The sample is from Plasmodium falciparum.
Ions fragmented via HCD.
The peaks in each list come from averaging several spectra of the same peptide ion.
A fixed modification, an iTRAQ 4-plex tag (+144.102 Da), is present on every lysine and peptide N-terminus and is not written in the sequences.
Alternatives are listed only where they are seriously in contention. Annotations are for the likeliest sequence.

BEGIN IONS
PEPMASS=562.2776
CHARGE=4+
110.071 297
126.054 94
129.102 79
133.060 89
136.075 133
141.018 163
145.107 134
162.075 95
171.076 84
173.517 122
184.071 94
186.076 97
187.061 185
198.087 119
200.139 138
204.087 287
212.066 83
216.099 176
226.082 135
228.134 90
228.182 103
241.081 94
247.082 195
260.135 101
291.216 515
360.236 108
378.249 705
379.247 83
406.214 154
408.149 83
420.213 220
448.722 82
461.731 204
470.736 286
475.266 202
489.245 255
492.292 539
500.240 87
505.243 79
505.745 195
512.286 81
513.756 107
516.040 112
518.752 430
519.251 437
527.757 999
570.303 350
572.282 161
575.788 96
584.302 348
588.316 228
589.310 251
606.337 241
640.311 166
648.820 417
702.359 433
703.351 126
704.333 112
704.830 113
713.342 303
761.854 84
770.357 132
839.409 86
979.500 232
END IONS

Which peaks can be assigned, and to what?
110.071: imm H, 145.107: cleaved tag, 198.087: TN-H2O internal, 200.139: QV-CO internal, 216.099: TN internal, 228.134: QV internal, 260.135: b1, 291.216: y1, 360.236: y2-H2O, 378.249: y2, 379.247: y2 isotope, 420.213: b6++, 461.731: b7-H2O++, 470.736: b7++, 475.266: y3-NH3, 489.245: b3, 492.292: y3, 518.752: b8-H2O++, 519.251: b8-NH3++, 527.757: b8++, 570.303: b4-H2O, 575.788: b9-NH3++, 584.302: b9++, 588.316: b4, 589.310: y4-NH3, 606.337: y4, 640.311: b10-NH3++, 648.820: b10++, 702.359: b5, 703.351: b5 isotope, 704.830: b11-NH3++, 713.342: b11++, 761.854: b12-NH3++, 770.357: b12++, 839.409: b6

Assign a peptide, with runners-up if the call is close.
DTQVNHTNIEENTNNSK
Estimated confidence: firm, 99%
Competing matches: none

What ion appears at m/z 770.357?
The peak at m/z 770.357 is assigned to b12++, which represents the first 12 residues (DTQVNHTNIEEN), charge 2+.

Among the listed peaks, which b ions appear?
b1, b3, b4, b5, b6, b7, b8, b9, b10, b11 and b12.

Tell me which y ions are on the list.
y1, y2, y3 and y4.